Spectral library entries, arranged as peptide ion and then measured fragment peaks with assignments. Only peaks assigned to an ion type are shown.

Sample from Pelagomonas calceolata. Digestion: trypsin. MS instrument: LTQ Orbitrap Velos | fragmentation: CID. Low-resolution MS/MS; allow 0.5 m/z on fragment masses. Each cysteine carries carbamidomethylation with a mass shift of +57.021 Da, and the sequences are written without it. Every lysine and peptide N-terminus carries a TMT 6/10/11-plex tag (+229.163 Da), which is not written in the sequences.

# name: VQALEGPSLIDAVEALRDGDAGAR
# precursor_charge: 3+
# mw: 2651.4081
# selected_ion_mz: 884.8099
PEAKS
• 301.21,6 (a1)
• 329.23,13 (b1)
• 374.22,100 (y4)
• 375.20,21 (y4 M+1)
• 457.30,24 (b2)
• 528.36,21 (b3)
• 546.29,27 (y6)
• 547.24,6 (y6 M+1)
• 641.53,30 (b4)
• 642.49,11 (b4 M+1)
• 651.18,75 (y13^2)
• 661.31,10 (y7)
• 770.52,47 (b5)
• 771.50,19 (b5 M+1)
• 827.56,20 (b6)
• 828.57,10 (b6 M+1)
• 984.62,10 (y10-NH3)
• 993.63,11 (b8-H2O)
• 1006.61,20 (y20^2)
• 1011.75,7 (b8)
• 1054.09,31 (b18^2 or y21-H2O^2)
• 1113.61,6 (y11-NH3)
• 1124.61,10 (b9)
• 1139.93,33 (b20^2)
• 1300.78,6 (y13)
• 1352.87,22 (b11)
• 1353.85,17 (b11 M+1)
END
Conf.: 99%

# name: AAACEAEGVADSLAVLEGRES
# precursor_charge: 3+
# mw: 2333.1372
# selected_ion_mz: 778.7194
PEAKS
• 391.32,9 (y3)
• 448.22,27 (y4)
• 449.22,7 (y4 M+1)
• 495.28,16 (b8^2)
• 544.88,58 (b9^2)
• 559.32,9 (y5-H2O)
• 577.29,29 (y5)
• 578.26,7 (y5 M+1)
• 580.48,20 (b10^2)
• 585.39,10 (b4-H2O)
• 672.45,29 (y6-H2O or b12-H2O^2)
• 681.78,36 (b12^2)
• 690.40,32 (y6)
• 729.13,83 (b13-H2O^2)
• 732.53,14 (b5)
• 738.05,20 (b13^2)
• 789.47,12 (y7)
• 803.52,11 (b6)
• 823.40,100 (b15^2)
• 860.59,17 (y8)
• 861.56,8 (y8 M+1)
• 879.88,59 (b16^2)
• 932.62,11 (b7)
• 944.46,25 (b17^2)
• 989.51,8 (b8)
• 1088.65,20 (b9)
• 1089.61,10 (b9 M+1)
END
Conf.: 99%

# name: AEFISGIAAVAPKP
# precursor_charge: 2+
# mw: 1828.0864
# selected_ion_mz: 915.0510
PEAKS
• 301.24,3 (b1)
• 430.24,12 (b2)
• 431.35,3 (b2 M+1)
• 455.34,13 (y2-H2O)
• 473.31,8 (y2)
• 549.34,5 (a3)
• 570.39,68 (y3)
• 571.52,13 (y3 M+1)
• 577.32,18 (b3)
• 578.26,4 (b3 M+1)
• 641.41,37 (y4)
• 642.41,10 (y4 M+1)
• 662.42,5 (a4)
• 690.39,18 (b4)
• 691.42,7 (b4 M+1)
• 740.56,10 (y5)
• 741.52,5 (y5 M+1)
• 777.50,13 (b5)
• 778.45,6 (b5 M+1)
• 811.55,10 (y6)
• 812.59,3 (y6 M+1)
• 816.48,3 (b6-H2O)
• 834.45,20 (b6)
• 835.48,8 (b6 M+1)
• 857.84,100 (b13^2)
• 882.55,24 (y7)
• 883.56,13 (y7 M+1)
• 919.63,5 (a7)
• 947.57,27 (b7)
• 948.51,12 (b7 M+1)
• 1018.65,21 (b8)
• 1019.77,12 (b8 M+1)
• 1052.64,6 (y9)
• 1053.70,4 (y9 M+1)
• 1089.62,30 (b9)
• 1090.67,13 (b9 M+1)
• 1139.72,14 (y10)
• 1140.72,7 (y10 M+1)
• 1188.70,33 (b10)
• 1189.69,18 (b10 M+1)
• 1252.78,4 (y11)
• 1259.70,36 (b11)
• 1260.72,23 (b11 M+1)
END
Conf.: 99%

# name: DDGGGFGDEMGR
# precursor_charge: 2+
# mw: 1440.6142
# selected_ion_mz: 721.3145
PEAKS
• 345.15,26 (b1)
• 363.16,31 (y3)
• 460.22,83 (b2)
• 461.23,14 (b2 M+1)
• 474.24,13 (y4-H2O)
• 492.26,93 (y4)
• 493.21,14 (y4 M+1)
• 517.36,6 (b3)
• 574.27,13 (b4)
• 590.20,7 (y5-NH3)
• 607.22,6 (y5)
• 613.28,5 (b5-H2O)
• 631.24,22 (b5)
• 664.31,10 (y6)
• 778.36,16 (b6)
• 779.37,9 (b6 M+1)
• 835.34,8 (b7)
• 836.37,5 (b7 M+1)
• 868.48,5 (y8)
• 908.40,8 (y9-NH3)
• 932.43,6 (b8-H2O)
• 950.43,100 (b8)
• 951.40,37 (b8 M+1)
• 982.44,84 (y10)
• 983.45,33 (y10 M+1)
• 1079.50,31 (b9)
• 1097.44,21 (y11)
• 1098.49,17 (y11 M+1)
• 1210.45,12 (b10)
• 1211.48,5 (b10 M+1)
• 1267.55,8 (b11)
• 1268.55,6 (b11 M+1)
END
Conf.: 99%

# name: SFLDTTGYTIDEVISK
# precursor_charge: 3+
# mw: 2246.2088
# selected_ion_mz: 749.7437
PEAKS
• 376.27,43 (y1)
• 377.21,9 (y1 M+1)
• 463.35,42 (y2)
• 576.43,34 (y3)
• 608.45,4 (b9^2)
• 648.83,7 (y9^2)
• 655.94,20 (b10-H2O^2)
• 657.42,8 (y4-H2O)
• 664.92,8 (b10^2)
• 675.55,8 (y4)
• 787.17,37 (b12^2)
• 836.75,100 (b13^2)
• 893.38,90 (b14^2)
• 919.56,7 (y6)
• 936.91,99 (b15^2)
• 1114.67,10 (b8)
• 1328.86,5 (b10)
• 1329.89,4 (b10 M+1)
END
Conf.: 99%

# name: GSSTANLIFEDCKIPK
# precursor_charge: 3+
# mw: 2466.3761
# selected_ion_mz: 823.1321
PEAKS
• 376.35,15 (y1)
• 472.29,7 (y4^2)
• 473.34,83 (y2)
• 474.37,16 (y2 M+1)
• 552.50,100 (y5^2)
• 562.33,7 (b4)
• 586.38,9 (y3)
• 609.96,19 (y6^2)
• 633.41,8 (b5)
• 747.49,26 (b6)
• 748.36,28 (y8^2)
• 860.48,20 (b7)
• 941.73,66 (b13^2)
• 973.54,22 (b8)
• 974.69,9 (b8 M+1)
• 998.19,58 (b14^2)
• 1004.37,6 (y13^2)
• 1249.68,12 (b10)
• 1250.83,7 (b10 M+1)
• 1364.78,26 (b11)
• 1365.92,18 (b11 M+1)
END
Conf.: 99%